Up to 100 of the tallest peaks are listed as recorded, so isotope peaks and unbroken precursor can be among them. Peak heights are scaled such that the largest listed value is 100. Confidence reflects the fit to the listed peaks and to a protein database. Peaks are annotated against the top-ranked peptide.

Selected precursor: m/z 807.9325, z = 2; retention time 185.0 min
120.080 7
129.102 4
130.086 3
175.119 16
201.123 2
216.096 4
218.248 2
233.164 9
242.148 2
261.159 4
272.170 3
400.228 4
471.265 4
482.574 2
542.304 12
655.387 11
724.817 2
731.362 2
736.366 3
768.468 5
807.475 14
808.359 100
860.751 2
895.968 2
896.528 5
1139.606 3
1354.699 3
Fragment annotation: 120.08 [imm(F)], 175.12 [y1], 201.12 [LS internal], 216.10 [SQ internal], 233.16 [a2], 242.15 [QI internal], 261.16 [b2], 272.17 [y2], 400.23 [y4], 471.27 [y5], 542.30 [y6], 655.39 [y7], 768.47 [y8], 896.53 [y9], 1139.61 [y11], 1354.70 [y13]
Likeliest peptide: FLSQNEQIIAAGAPR
Match probability: 99%
Formula: C71H115N21O22
Theoretical neutral mass: 1613.8526 Da
Bonds covered: 10 of 14
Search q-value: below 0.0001
From protein: Uncharacterized protein (TRIADDRAFT_54964, B3RTH1)
Residues: 290-304
Precursor neutral mass: 1613.850 Da
Order taken from the database: F1-L2, S3-Q4, N5-E6, G12-A13

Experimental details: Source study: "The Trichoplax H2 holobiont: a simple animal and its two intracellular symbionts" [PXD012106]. Source organism: Trichoplax sp. H2. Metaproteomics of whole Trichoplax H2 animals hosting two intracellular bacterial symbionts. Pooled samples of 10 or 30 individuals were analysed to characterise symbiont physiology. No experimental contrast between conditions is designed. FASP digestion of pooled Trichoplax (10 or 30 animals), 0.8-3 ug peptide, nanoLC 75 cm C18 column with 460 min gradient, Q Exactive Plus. Experimental condition: material: whole animals. Peptides were generated by digestion with trypsin. Ion dissociation was performed by HCD.